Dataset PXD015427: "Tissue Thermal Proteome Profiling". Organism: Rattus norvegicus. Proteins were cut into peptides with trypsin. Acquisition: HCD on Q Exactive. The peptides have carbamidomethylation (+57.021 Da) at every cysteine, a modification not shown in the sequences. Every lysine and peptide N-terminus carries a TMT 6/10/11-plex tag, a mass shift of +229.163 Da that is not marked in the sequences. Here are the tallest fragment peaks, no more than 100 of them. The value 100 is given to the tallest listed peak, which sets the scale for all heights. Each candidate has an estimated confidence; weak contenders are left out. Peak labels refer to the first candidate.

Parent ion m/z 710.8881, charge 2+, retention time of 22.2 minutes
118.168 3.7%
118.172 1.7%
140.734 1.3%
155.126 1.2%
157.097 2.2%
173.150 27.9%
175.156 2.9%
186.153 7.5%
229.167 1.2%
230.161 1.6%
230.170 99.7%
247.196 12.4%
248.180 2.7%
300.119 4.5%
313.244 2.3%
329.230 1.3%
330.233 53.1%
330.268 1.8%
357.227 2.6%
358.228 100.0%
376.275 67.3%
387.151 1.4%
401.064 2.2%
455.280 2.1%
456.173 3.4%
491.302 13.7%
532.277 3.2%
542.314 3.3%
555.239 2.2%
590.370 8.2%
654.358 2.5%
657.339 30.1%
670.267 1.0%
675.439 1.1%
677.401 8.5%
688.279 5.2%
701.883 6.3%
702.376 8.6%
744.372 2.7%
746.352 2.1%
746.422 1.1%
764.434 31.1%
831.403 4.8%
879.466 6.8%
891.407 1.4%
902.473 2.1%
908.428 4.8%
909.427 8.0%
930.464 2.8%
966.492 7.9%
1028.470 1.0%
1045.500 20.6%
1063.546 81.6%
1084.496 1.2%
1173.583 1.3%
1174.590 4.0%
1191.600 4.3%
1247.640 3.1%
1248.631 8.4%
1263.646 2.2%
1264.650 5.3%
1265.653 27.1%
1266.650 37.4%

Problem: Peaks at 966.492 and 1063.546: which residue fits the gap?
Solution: They sit 97.054 apart, and that matches proline (P) (residue mass 97.053).

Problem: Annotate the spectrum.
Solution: [(376.275, "y1"), (491.302, "y2"), (590.370, "y3"), (677.401, "y4"), (764.434, "y5"), (879.466, "y6"), (966.492, "y7"), (1063.546, "y8"), (532.277, "y8^2+"), (358.228, "b1"), (455.280, "b2"), (542.314, "b3"), (657.339, "b4"), (744.372, "b5"), (831.403, "b6"), (930.464, "b7"), (1045.500, "b8"), (746.422, "y5-H2O"), (1028.470, "b8-NH3"), (330.233, "a1"), (902.473, "a7"), (701.883, "prec-H2O^2+"), (702.376, "prec-NH3^2+"), (300.119, "PSD internal"), (387.151, "PSDS internal"), (230.170, "whole tag")]

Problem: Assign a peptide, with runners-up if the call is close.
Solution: QPSDSSVDK
Reliability: 0.99

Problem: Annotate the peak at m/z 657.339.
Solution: The annotation at m/z 657.339 is b4, which stands for the first 4 residues (QPSD), charge 1+.

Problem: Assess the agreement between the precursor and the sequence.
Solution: m/z calculated: 710.8878. Resulting error: +0.4 ppm.